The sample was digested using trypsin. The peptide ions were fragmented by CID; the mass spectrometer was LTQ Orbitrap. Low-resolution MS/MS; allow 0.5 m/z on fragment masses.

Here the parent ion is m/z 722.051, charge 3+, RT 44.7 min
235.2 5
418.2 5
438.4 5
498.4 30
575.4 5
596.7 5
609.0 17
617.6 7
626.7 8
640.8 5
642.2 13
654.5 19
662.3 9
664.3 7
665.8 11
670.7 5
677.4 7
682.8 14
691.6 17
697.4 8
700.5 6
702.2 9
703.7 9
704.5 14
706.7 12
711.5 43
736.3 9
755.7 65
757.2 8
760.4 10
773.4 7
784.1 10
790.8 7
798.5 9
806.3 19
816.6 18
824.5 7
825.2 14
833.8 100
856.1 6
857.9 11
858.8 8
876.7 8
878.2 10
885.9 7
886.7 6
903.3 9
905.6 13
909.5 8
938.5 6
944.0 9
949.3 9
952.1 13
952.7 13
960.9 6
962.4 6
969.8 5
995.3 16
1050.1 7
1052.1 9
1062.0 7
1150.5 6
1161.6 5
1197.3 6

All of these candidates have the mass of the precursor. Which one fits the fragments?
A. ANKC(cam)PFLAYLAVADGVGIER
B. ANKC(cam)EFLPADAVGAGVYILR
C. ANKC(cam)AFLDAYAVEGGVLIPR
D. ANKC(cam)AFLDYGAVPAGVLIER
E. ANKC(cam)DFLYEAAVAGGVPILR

Candidate E.

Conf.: 0.99
Fragment ions: {"b(16) 2+": 833.8, "b(14) 2+": 755.7, "y(7)": 711.5, "y(4)": 498.4, "y(6)": 654.5, "b(16)-H2O 2+": 825.2, "y(10)": 952.7, "b(11) 2+": 642.2, "b(6)": 736.3}